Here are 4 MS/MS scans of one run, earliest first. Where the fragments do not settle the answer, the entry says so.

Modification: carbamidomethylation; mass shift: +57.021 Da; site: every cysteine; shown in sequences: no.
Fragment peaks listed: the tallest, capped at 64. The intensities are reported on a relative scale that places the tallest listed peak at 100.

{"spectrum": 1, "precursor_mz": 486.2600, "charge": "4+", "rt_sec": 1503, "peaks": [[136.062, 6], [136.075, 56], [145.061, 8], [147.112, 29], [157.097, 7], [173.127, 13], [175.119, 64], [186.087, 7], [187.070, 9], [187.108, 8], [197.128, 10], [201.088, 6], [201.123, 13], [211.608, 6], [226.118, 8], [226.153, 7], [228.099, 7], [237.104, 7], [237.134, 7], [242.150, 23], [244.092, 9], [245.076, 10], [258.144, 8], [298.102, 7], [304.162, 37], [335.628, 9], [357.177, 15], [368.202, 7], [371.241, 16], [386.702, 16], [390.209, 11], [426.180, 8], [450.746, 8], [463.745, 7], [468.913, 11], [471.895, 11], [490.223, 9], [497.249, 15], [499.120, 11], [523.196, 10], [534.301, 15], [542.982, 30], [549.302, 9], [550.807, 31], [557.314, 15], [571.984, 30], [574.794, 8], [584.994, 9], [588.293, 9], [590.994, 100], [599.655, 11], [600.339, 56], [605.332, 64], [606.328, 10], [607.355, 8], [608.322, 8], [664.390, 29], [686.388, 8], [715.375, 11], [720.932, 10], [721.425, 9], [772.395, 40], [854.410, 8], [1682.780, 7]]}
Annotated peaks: 175.119: y1 +R, 304.162: y2 +E, 490.223: y4 +GE, 715.375: y6 +PK, 772.395: y7 +G, 386.702: y7^2+, 450.746: y8^2+ +K, 550.807: y10^2+ +TV, 600.339: y11^2+ +V, 664.390: y12^2+ +K, 720.932: y13^2+ +L, 542.982: y15^3+ +GE, 571.984: y16^3+ +S, 590.994: y17^3+ +G, 237.104: y4-NH3^2+, 605.332: b13-H2O^2+, 145.061: int(GS), 173.127: int(VT-CO), 187.070: int(GE), 201.123: int(VT), 226.153: int(PK)
Candidate: [+43.0058]-GAGSGELKVTVKGPKGEER
Reliability: 0.90
Alternatives: none found
Matched intensity: 55% | Source protein: Filamin-A (FLNA, P21333) | Organism: Homo sapiens

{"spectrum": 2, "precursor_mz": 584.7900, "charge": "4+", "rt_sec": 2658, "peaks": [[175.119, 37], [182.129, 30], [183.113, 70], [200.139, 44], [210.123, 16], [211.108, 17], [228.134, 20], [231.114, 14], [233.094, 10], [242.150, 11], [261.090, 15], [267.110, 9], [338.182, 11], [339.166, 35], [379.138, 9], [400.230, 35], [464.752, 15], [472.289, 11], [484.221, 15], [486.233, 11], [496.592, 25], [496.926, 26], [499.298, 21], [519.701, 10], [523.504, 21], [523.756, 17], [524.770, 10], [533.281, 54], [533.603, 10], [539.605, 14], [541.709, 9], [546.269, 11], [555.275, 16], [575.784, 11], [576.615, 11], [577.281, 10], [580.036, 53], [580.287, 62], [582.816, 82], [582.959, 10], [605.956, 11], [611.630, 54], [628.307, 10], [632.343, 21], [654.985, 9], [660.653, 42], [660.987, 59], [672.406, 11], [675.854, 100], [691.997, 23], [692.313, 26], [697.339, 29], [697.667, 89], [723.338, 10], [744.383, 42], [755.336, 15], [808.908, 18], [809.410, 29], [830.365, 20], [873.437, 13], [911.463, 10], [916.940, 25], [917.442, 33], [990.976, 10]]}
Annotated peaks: 175.119: y1 +R, 499.298: y4 +PVQ, 400.230: y7^2+ +SGR, 464.752: y8^2+ +E, 533.281: y9^2+ +H, 582.816: y10^2+ +V, 675.854: y11^2+ +W, 744.383: y12^2+ +H, 496.592: y12^3+, 808.908: y13^2+ +E, 539.605: y13^3+, 916.940: y15^2+ +SE, 611.630: y15^3+, 660.653: y16^3+ +F, 228.134: b2 +QV, 911.463: y8-NH3, 524.770: y9-NH3^2+, 210.123: b2-H2O, 211.108: b2-NH3, 338.182: b3-H2O, 339.166: b3-NH3, 486.233: b4-NH3, 830.365: b7-H2O, 484.221: b8-H2O^2+, 200.139: a2, 580.036: parent-H2O^4+, 580.287: parent-NH3^4+, 267.110: int(EH), 496.926: y12^3+ M+1, 660.987: y16^3+ M+1, 809.410: y13^2+ M+1, 917.442: y15^2+ M+1
Candidate: QVQFSEEHWVHESGRPVQR selected as M+1
Reliability: 0.90
Alternatives: none found
Matched intensity: 64% | Source protein: Basement membrane-specific heparan sulfate proteoglycan core protein (HSPG2, P98160) | Organism: Homo sapiens

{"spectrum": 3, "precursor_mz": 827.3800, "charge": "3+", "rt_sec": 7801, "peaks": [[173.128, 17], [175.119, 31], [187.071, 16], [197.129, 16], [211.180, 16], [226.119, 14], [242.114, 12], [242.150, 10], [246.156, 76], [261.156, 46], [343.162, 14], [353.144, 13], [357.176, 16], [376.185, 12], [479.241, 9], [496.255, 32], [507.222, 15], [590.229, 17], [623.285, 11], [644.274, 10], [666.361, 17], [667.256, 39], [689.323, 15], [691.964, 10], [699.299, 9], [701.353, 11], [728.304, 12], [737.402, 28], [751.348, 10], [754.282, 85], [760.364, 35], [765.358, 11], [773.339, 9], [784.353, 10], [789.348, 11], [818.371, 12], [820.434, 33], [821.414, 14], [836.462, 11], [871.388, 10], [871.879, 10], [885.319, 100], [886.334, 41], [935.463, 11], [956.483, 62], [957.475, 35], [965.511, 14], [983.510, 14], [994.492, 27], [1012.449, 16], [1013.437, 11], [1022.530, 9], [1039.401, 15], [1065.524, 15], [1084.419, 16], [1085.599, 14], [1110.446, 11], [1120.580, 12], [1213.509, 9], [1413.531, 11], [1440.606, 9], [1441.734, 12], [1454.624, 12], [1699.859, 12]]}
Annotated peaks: 261.156: y2 +NK, 376.185: y3 +D, 507.222: y4 +M, 667.256: y5 +C, 754.282: y6 +S, 885.319: y7 +M, 1440.606: y12, 983.510: b12, 1039.401: y8-NH3, 1110.446: y9-NH3, 496.255: b7-H2O, 666.361: b9-H2O, 737.402: b10-H2O, 836.462: b11-H2O, 965.511: b12-H2O, 1022.530: b13-H2O, 242.114: int(GPS), 242.150: int(GLA), 357.176: int(AVEG)
Candidate: GAGTGGLGLAVEGPSEAK[+43.0058]MSCMDNK
Reliability: 0.50
Alternatives: [+43.0058]-GAGTGGLGLAVEGPSEAKMSCMDNK, 0.40
Source protein: Filamin-A (FLNA, P21333) | Organism: Homo sapiens

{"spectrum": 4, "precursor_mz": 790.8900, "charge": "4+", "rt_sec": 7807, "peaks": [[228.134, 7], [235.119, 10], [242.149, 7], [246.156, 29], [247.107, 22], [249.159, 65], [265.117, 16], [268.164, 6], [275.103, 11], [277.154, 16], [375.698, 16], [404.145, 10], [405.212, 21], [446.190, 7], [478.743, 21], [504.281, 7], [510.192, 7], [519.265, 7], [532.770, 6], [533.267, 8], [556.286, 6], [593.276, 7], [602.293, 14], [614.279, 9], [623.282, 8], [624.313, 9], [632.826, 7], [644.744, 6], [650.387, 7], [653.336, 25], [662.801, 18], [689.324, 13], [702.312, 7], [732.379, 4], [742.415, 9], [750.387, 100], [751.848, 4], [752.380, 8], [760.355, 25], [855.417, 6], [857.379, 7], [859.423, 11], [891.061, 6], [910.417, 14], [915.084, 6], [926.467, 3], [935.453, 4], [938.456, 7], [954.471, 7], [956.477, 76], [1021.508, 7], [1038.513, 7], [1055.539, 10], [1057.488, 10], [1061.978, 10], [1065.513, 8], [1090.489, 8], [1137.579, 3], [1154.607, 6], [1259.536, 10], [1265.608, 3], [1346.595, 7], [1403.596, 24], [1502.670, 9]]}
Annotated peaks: 556.286: y5, 653.336: y6 +P, 750.387: y7 +P, 375.698: y7^2+, 910.417: y8 +C, 1057.488: y9 +F, 1259.536: y11 +SD, 1346.595: y12 +S, 1403.596: y13 +G, 702.312: y13^2+, 1502.670: y14 +V, 751.848: y14^2+, 277.154: b2 +YI, 405.212: b3 +Q, 504.281: b4 +V, 732.379: y7-H2O, 249.159: a2, 228.134: int(QV), 242.149: int(IQ)
Candidate: YIQVVYLHNNNISVVGSSDFCPPGHNTK selected as M+1
Reliability: 0.85
Alternatives: none found
Matched intensity: 42% | Source protein: Decorin (DCN, P07585) | Organism: Homo sapiens

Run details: The biological source of the sample is Homo sapiens. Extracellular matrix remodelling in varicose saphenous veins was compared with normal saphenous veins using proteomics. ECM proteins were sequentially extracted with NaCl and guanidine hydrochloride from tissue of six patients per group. The protein sample was treated with trypsin for digestion. The method of fragmentation was HCD.